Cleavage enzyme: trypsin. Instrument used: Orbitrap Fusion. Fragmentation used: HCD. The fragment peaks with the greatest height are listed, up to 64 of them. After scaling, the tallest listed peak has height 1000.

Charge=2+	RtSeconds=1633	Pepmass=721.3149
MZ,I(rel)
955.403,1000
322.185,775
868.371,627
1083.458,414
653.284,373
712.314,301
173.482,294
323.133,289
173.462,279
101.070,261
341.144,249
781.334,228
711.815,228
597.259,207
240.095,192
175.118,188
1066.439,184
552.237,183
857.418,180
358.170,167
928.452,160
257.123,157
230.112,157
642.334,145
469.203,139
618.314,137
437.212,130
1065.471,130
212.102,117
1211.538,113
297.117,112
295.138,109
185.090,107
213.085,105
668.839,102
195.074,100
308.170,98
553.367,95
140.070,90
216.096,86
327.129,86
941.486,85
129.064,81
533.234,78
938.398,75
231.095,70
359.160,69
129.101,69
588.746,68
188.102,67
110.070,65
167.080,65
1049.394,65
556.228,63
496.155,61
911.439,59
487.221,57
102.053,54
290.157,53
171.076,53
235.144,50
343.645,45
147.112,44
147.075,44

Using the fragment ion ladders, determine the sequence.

The neutral mass of the precursor (m/z 721.3149, 2+) is 1440.615 Da.

y series, read from the C-terminus, beginning at water plus a proton (19.018):
y1 175.118: +156.100 = R
y2 322.185: +147.067 = F
y3 437.212: +115.027 = D
y4 552.237: +115.025 = D
y5 653.284: +101.047 = T
y6 781.334: +128.050 = Q
y7 868.371: +87.037 = S
y8 955.403: +87.032 = S
y9 1083.458: +128.055 = Q
From the final y ion to the full peptide (MH+): 358.16 = an unresolved gap

So far the sequence reads [gap 358.16]QSSQTDDFR, with masses in place of the unread parts.

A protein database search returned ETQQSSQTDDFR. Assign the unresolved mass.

- ETQ: calculated 358.149, observed 358.16
Peptide mass: 1440.612 Da (calculated).

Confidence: 99%
Marked peaks:
101.07 → immonium Q
102.05 → a1
175.12 → y1
188.10 → QS-CO internal
212.10 → TQ-H2O internal
213.09 → b2-H2O
216.10 → QS internal
230.11 → TQ internal
231.10 → b2
257.12 → QQ internal
322.19 → y2
341.14 → b3-H2O
358.17 → TQQ internal
437.21 → y3
469.20 → b4-H2O
533.23 → y9-H2O^2+
552.24 → y4
556.23 → b5-H2O
597.26 → y10-H2O^2+
653.28 → y5
781.33 → y6
868.37 → y7
955.40 → y8
1066.44 → y9-NH3
1083.46 → y9